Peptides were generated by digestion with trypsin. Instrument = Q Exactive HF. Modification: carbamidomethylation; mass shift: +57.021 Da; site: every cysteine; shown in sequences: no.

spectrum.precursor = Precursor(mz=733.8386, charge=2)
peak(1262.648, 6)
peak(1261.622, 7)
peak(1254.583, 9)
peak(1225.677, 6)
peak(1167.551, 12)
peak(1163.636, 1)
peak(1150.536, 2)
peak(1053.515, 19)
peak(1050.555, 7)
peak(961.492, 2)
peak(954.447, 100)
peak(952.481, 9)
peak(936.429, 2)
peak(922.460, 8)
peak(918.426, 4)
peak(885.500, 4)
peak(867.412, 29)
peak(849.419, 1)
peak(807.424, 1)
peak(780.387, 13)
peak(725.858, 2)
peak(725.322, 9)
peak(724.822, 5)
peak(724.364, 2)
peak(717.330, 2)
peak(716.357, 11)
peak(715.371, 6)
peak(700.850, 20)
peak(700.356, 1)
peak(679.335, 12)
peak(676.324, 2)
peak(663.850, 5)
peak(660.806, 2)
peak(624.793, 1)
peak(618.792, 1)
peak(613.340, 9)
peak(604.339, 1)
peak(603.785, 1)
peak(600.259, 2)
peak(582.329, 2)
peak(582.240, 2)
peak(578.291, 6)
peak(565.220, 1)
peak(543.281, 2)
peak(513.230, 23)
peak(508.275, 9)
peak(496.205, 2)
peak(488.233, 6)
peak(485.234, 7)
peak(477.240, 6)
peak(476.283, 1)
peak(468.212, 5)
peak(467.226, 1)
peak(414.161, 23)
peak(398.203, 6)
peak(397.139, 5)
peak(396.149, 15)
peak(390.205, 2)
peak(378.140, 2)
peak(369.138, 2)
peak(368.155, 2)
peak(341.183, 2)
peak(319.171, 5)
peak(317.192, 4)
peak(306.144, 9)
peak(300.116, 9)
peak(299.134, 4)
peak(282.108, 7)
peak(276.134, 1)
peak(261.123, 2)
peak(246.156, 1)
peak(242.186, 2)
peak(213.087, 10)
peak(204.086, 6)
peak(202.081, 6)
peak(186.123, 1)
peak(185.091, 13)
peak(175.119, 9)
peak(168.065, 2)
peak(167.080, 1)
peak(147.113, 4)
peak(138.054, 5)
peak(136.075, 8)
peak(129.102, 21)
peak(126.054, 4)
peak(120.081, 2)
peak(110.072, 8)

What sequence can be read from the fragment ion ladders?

With m/z 733.8386 and charge 2+, the precursor has a neutral mass of 1465.663 Da.

y-ion ladder, read starting at the C-terminus, from H2O plus a proton (19.018):
y1 175.119: +156.101 = R
y3 319.171: +144.052 = tentatively G + S, order unknown
y4 390.205: +71.034 = A
y5 477.240: +87.035 = S
y6 578.291: +101.051 = T
y7 679.335: +101.044 = T
y8 780.387: +101.052 = T
y9 867.412: +87.025 = S
y10 954.447: +87.035 = S
y11 1053.515: +99.068 = V
y12 1167.551: +114.036 = N
y13 1254.583: +87.032 = S
MH+ exceeds the last y ion by 212.09, corresponding to tentatively D + P, order unknown

Start at 1.007 (a proton) and follow the b series from the N-terminus:
b2 213.087: +212.080 = tentatively D + P, order unknown
b3 300.116: +87.029 = S
b4 414.161: +114.045 = N
b5 513.230: +99.069 = V
b6 600.259: +87.029 = S

Putting the steps together: [gap 212.080]SNVSSTTTSA[gap 144.052]R. This is not a full sequence.

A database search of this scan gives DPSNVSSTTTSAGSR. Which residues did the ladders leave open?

212.080 = DP (calculated 212.080)
144.052 = GS (calculated 144.053)
Peptide mass: 1465.664 Da (calculated).

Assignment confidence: 99%
Labelled peaks:
- 175.119: y1 +R
- 319.171: y3 +GS
- 390.205: y4 +A
- 477.240: y5 +S
- 578.291: y6 +T
- 679.335: y7 +T
- 780.387: y8 +T
- 867.412: y9 +S
- 954.447: y10 +S
- 1053.515: y11 +V
- 1167.551: y12 +N
- 1254.583: y13 +S
- 676.324: y14++ +P
- 213.087: b2 +DP
- 300.116: b3 +S
- 414.161: b4 +N
- 513.230: b5 +V
- 600.259: b6 +S
- 936.429: y10-H2O
- 1150.536: y12-NH3
- 618.792: y13-H2O++
- 282.108: b3-H2O
- 396.149: b4-H2O
- 397.139: b4-NH3
- 496.205: b5-NH3
- 185.091: a2
- 485.234: a5
- 724.822: parent-H2O++
- 725.322: parent-NH3++
- 202.081: int(SN)
- 299.134: int(PSN)
- 398.203: int(PSNV)